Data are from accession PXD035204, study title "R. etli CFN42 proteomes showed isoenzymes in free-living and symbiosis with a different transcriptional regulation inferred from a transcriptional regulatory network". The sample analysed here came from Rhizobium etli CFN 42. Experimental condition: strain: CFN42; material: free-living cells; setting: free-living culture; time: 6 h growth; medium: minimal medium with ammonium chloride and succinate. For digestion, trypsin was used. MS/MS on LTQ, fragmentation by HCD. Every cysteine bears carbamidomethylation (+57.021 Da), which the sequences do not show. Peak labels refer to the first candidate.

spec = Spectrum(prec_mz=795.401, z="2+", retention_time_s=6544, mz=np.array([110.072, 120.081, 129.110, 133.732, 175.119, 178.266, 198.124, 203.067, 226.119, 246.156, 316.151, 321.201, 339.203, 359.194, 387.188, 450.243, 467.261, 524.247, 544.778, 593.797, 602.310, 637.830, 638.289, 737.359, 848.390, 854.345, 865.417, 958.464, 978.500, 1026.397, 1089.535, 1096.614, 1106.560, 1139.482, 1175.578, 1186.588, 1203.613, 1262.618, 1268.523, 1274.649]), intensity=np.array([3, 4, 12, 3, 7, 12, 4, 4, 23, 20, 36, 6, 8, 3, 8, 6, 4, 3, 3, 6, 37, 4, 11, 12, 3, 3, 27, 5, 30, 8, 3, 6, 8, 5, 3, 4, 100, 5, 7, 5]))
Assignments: 175.119 = y1; 198.124 = PQ-28 internal; 203.067 = b2; 226.119 = PQ internal; 246.156 = y2; 316.151 = b3; 339.203 = PQI internal; 359.194 = a4; 387.188 = b4; 467.261 = PQIQ internal; 524.247 = y4; 544.778 = y9-18^2+; 593.797 = y10-17^2+; 602.310 = y10^2+; 637.830 = y11^2+; 638.289 = y5; 737.359 = y6; 848.390 = y7-17; 865.417 = y7; 978.500 = y8; 1089.535 = y9-17; 1106.560 = y9; 1186.588 = y10-17; 1203.613 = y10; 1274.649 = y11
Best candidate: SDLAPQIQVNYDAR
Posterior probability: 99%
Modifications: none; Bond coverage: 11 of 13; Order taken from the database: S1-D2, Y11-D12